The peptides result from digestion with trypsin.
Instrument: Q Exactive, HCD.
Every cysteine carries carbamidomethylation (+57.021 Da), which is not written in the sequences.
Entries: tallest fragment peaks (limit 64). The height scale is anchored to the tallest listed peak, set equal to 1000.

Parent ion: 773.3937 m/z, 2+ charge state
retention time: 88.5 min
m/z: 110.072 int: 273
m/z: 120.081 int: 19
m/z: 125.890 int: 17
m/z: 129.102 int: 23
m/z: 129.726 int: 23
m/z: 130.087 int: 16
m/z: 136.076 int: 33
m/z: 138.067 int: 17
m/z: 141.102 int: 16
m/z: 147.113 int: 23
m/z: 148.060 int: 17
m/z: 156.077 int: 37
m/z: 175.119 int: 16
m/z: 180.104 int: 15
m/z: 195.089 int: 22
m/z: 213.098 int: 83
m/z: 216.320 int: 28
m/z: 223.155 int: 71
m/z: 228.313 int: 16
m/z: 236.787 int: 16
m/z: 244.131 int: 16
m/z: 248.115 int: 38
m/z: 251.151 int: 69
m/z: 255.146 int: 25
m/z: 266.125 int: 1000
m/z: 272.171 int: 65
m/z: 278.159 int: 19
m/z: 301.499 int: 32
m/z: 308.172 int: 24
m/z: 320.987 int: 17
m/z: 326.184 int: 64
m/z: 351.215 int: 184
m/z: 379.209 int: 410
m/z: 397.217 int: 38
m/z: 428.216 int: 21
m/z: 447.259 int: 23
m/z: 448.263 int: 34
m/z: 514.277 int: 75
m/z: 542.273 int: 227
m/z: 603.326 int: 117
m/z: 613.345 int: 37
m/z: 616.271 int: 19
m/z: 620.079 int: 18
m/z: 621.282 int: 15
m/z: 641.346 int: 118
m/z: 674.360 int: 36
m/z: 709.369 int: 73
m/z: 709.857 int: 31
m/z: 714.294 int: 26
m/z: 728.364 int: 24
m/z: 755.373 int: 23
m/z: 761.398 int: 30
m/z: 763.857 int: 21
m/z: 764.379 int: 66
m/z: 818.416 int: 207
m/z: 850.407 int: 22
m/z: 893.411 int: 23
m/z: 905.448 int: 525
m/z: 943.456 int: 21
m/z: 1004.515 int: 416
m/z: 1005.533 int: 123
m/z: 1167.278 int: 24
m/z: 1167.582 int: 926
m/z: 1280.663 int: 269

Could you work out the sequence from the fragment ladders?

Precursor (2+) at m/z 773.3937: neutral mass 1544.773 Da.

Start at 19.018 (water plus a proton) and follow the y series from the C-terminus:
y1 175.119: +156.101 = R
y2 272.171: +97.052 = P
y? 603.326: +331.155 = residues not identified by this step
y? 674.360: +71.034 = A
y? 761.398: +87.038 = S
y? 818.416: +57.018 = G
y? 905.448: +87.032 = S
y? 1004.515: +99.067 = V
y? 1167.582: +163.067 = Y
y? 1280.663: +113.081 = L/I
Mass difference, last y ion to MH+: 265.12 = a gap (could be H + Q, in either order)

Beginning at a proton (1.007), read the b ions from the N-terminus:
b? 266.125: +265.118 = a gap (could be H + Q, in either order)
b? 379.209: +113.084 = L/I
b? 542.273: +163.064 = Y
b? 641.346: +99.073 = V
b? 943.456: +302.110 = residues not identified by this step

So far the sequence reads [265.118]LYVSGSA[331.155]PR, with masses in place of the unread parts. L is written for L/I.

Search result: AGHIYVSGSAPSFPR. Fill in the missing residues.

AGH weighs 265.117, for the gap of 265.118.
PSF weighs 331.153, for the gap of 331.155.
Peptide mass: 1544.774 Da (calculated).

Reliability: almost certain
Assignments: y1 at 175.119, y2 at 272.171, y5 at 603.326, y6 at 674.360, y7 at 761.398, y8 at 818.416, y9 at 905.448, y10 at 1004.515, y11 at 1167.582, y12 at 1280.663, y13^2 at 709.369, b3 at 266.125, b4 at 379.209, b5 at 542.273, b6 at 641.346, b10 at 943.456, y2-NH3 at 255.146, b3-H2O at 248.115, a4 at 351.215, a5 at 514.277, a6 at 613.345, int(GH) at 195.089, int(HI-CO) at 223.155, int(VSG) at 244.131, int(HI) at 251.151, int(GHI) at 308.172, H immonium at 110.072, F immonium at 120.081, Y immonium at 136.076